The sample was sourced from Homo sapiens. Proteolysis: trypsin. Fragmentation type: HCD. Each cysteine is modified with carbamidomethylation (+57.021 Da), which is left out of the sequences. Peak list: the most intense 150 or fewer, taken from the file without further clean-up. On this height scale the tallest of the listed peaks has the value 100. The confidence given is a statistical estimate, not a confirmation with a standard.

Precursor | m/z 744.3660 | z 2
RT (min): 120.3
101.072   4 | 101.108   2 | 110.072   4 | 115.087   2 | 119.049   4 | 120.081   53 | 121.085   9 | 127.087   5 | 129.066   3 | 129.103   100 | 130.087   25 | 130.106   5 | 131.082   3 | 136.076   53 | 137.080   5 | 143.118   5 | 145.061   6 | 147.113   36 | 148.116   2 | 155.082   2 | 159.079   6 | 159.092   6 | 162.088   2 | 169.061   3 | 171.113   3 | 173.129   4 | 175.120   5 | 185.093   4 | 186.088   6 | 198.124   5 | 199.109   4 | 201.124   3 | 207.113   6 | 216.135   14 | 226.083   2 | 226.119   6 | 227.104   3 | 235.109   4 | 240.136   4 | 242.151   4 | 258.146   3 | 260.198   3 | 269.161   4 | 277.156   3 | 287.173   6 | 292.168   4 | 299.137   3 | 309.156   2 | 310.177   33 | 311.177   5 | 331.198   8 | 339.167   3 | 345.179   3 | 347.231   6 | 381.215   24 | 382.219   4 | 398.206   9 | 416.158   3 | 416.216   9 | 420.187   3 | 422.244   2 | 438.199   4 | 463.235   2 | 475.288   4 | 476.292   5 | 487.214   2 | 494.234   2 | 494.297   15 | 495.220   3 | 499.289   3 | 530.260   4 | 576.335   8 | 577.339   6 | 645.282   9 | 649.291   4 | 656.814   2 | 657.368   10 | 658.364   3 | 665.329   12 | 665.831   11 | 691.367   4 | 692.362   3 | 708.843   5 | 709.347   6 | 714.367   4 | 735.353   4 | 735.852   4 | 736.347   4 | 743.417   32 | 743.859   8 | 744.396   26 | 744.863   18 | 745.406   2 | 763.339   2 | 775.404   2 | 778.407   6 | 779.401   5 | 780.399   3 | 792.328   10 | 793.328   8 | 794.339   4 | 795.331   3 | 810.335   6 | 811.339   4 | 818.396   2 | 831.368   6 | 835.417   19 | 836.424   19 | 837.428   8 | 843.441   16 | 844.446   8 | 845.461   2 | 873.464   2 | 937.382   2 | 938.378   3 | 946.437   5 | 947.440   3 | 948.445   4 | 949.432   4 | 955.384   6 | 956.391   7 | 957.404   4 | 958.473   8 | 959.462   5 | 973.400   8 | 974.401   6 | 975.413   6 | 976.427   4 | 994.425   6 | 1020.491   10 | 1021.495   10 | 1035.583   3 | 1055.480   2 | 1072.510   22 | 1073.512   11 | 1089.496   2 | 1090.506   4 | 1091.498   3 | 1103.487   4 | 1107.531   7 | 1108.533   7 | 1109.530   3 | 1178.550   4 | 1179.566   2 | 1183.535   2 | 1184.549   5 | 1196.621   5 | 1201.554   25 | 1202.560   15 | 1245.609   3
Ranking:
1) ASKENDWYLAYK, probability 99%
Mods: none | Elemental formula: C69H98N16O21 | Precursor mass error: +5.5 ppm | Share of listed intensity explained: 54% | Source protein: DNA mismatch repair protein Msh2 (MSH2, P43246) | Residues: 111-122 | Organism: Homo sapiens | Neutral mass: 1486.717 Da | Stretches of unproven order: none
Matched peaks: 147.113 [y1], 310.177 [y2], 381.215 [y3], 494.297 [y4], 657.368 [y5], 843.441 [y6], 958.473 [y7], 1072.510 [y8], 1201.554 [y9], 665.329 [y10++], 708.843 [y11++], 159.079 [b2], 287.173 [b3], 416.216 [b4], 530.260 [b5], 645.282 [b6], 831.368 [b7], 994.425 [b8], 1107.531 [b9], 1178.550 [b10], 129.103 [y1-H2O], 130.087 [y1-NH3], 292.168 [y2-H2O], 1055.480 [y8-NH3], 1183.535 [y9-H2O], 1184.549 [y9-NH3], 656.814 [y10-NH3++], 269.161 [b3-H2O], 398.206 [b4-H2O], 1089.496 [b9-H2O], 1090.506 [b9-NH3], 131.082 [a2], 735.353 [p-H2O++], 198.124 [SK-H2O internal], 207.113 [AY-CO internal], 216.135 [SK internal], 235.109 [AY internal], 240.136 [KE-H2O internal], 258.146 [KE internal], 277.156 [YL internal], 345.179 [SKE internal], 416.158 [NDW internal], 463.235 [WYL internal], 487.214 [KEND internal], 101.108 [immonium K], 136.076 [immonium Y], 159.092 [immonium W], 130.106 [y1-H2O M+1], 137.080 [immonium Y M+1], 148.116 [y1 M+1], 382.219 [y3 M+1], 665.831 [y10++ M+1], 709.347 [y11++ M+1], 735.852 [p-H2O++ M+1], 736.347 [p-H2O++ M+2], 844.446 [y6 M+1], 1073.512 [y8 M+1], 1108.533 [b9 M+1], 1109.530 [b9 M+2], 1202.560 [y9 M+1]